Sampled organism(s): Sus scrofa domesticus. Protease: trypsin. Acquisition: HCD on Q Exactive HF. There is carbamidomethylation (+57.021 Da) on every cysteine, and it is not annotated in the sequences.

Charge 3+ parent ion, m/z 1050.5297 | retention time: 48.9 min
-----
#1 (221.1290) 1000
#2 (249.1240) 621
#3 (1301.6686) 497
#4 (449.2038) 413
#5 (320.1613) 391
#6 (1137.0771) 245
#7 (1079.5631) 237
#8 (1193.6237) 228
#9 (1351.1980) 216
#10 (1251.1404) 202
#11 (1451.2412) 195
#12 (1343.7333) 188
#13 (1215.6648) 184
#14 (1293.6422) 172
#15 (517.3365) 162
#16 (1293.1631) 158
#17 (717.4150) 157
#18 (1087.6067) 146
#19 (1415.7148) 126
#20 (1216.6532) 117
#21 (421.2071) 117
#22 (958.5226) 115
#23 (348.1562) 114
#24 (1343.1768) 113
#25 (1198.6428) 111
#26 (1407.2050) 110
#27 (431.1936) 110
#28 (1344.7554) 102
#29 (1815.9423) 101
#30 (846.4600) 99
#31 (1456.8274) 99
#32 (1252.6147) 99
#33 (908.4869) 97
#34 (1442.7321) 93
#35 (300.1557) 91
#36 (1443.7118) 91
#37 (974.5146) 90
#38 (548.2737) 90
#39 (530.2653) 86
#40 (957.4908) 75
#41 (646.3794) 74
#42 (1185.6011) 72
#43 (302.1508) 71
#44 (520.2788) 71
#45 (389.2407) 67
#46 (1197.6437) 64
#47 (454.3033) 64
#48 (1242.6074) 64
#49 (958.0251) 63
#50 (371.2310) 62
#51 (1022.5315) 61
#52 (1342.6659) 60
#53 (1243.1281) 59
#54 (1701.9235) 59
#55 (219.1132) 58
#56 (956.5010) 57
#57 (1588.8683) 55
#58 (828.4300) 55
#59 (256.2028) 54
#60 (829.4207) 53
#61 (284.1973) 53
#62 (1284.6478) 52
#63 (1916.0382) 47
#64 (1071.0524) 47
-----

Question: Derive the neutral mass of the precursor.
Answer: Applying (m/z − 1.00728) × 3 yields 3148.567 Da.

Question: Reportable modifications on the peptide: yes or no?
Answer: No, nothing to report.

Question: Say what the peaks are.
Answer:
389.24	y3
517.34	y4
646.38	y5
717.42	y6
846.46	y7
974.51	y8
1087.61	y9
1215.66	y10
1456.83	y12
1701.92	y14
908.49	y15++
958.03	y16++
1022.53	y17++
1079.56	y18++
1137.08	y19++
1193.62	y20++
1251.14	y21++
1301.67	y22++
1351.20	y23++
1415.71	y24++
1451.24	y25++
249.12	b2
320.16	b3
449.20	b4
548.27	b5
1252.61	b22++
371.23	y3-H2O
956.50	y8-H2O
957.49	y8-NH3
1197.64	y10-H2O
1198.64	y10-NH3
1071.05	y18-NH3++
1242.61	y21-NH3++
1293.16	y22-NH3++
1342.67	y23-NH3++
1407.21	y24-NH3++
1442.73	y25-NH3++
302.15	b3-H2O
431.19	b4-H2O
530.27	b5-H2O
221.13	a2
421.21	a4
520.28	a5
219.11	int. FA
300.16	int. AEV
348.16	int. FAE
958.52	y16++ iso1
1343.18	y23-NH3++ iso1

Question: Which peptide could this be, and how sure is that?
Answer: TFAEVTDLDNEVNNMLKQLQEAEKELK
Confidence: 99%

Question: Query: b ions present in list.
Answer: b2, b3, b4, b5 and b22.

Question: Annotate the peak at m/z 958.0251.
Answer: The ion at m/z 958.0251 is y16++, corresponding to the last 16 residues (VNNMLKQLQEAEKELK), charge 2+.

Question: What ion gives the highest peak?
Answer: The annotation at m/z 221.1290 is a2, which stands for the first 2 residues (TF), charge 1+, minus CO.

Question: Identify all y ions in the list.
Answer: y3, y4, y5, y6, y7, y8, y9, y10, y12, y14, y15, y16, y17, y18, y19, y20, y21, y22, y23, y24 and y25.